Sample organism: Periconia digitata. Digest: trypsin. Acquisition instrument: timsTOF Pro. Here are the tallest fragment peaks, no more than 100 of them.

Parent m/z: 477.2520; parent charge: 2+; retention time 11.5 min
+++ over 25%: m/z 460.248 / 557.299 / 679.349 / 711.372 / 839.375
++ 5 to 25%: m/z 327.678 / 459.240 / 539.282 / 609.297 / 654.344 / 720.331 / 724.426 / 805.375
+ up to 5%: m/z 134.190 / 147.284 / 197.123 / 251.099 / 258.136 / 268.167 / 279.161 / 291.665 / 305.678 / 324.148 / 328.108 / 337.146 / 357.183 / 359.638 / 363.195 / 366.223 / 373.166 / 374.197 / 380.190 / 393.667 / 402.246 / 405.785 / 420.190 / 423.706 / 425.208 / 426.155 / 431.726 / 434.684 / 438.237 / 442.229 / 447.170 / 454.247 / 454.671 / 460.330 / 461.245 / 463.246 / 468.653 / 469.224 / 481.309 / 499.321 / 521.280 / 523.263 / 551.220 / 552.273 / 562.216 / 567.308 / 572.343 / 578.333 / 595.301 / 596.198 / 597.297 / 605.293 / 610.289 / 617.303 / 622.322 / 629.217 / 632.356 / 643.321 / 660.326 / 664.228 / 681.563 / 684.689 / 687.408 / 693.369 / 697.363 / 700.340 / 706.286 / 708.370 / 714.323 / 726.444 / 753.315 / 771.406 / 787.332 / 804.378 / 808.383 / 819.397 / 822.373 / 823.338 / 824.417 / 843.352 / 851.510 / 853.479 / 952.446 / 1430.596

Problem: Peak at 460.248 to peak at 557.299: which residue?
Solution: The step is 97.051; proline (P) has residue mass 97.053 and matches it.

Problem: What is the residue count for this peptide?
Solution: Number of residues: 9.

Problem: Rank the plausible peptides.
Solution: {"ELGPPPSTR": "very strong"}

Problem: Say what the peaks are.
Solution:
  327.678 y6++
  363.195 y3
  460.248 y4
  539.282 y5-H2O
  557.299 y5
  654.344 y6
  660.326 b7-H2O
  693.369 y7-H2O
  711.372 y7

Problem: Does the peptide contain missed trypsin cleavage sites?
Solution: It has none.

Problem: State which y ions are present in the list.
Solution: y3, y4, y5, y6 and y7.

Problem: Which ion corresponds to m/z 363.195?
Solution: m/z 363.195, ion y3, the last 3 residues (STR), charge 1+.